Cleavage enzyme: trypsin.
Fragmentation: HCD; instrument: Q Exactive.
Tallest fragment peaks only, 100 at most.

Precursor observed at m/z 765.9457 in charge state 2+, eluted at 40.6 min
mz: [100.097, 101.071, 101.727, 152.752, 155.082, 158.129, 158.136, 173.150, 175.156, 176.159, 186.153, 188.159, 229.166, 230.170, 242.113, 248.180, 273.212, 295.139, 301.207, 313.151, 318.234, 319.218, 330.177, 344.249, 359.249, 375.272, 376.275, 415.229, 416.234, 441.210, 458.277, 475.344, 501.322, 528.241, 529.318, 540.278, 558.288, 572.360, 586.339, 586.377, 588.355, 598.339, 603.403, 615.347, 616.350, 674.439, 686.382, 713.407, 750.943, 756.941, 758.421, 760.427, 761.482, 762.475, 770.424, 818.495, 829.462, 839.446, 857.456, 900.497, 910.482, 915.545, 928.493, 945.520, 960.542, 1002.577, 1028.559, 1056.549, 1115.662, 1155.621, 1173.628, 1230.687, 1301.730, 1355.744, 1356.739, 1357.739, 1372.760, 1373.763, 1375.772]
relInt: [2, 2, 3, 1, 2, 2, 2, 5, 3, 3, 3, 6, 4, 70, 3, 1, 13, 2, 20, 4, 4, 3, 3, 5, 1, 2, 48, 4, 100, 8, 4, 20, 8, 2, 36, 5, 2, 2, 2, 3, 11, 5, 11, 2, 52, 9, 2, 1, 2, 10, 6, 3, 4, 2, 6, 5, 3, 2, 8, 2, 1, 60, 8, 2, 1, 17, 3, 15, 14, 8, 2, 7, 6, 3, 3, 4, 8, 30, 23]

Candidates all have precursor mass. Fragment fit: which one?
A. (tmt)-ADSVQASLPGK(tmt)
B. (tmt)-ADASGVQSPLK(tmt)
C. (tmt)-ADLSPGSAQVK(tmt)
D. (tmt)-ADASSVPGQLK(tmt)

Chosen: C ((tmt)-ADLSPGSAQVK(tmt)). b and y ions matched to peaks: 6 for A, 6 for B, 20 for C and 8 for D.

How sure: 0.99
Peak assignments:
m/z 101.071: immonium Q
m/z 155.082: PG internal
m/z 230.170: cleaved tag
m/z 242.113: SPG internal
m/z 273.212: a1
m/z 301.207: b1
m/z 313.151: PGSA internal
m/z 359.249: y1-17
m/z 376.275: y1
m/z 416.234: b2
m/z 441.210: PGSAQ internal
m/z 458.277: y7^2
m/z 475.344: y2
m/z 501.322: a3
m/z 529.318: b3
m/z 540.278: PGSAQV internal
m/z 586.377: y3-17
m/z 588.355: a4
m/z 598.339: b4-18
m/z 603.403: y3
m/z 616.350: b4
m/z 674.439: y4
m/z 713.407: b5
m/z 756.941: prec-18^2
m/z 770.424: b6
m/z 818.495: y6
m/z 829.462: a7
m/z 839.446: b7-18
m/z 857.456: b7
m/z 900.497: a8
m/z 910.482: b8-18
m/z 915.545: y7
m/z 928.493: b8
m/z 1002.577: y8
m/z 1028.559: a9
m/z 1056.549: b9
m/z 1115.662: y9
m/z 1155.621: b10
m/z 1230.687: y10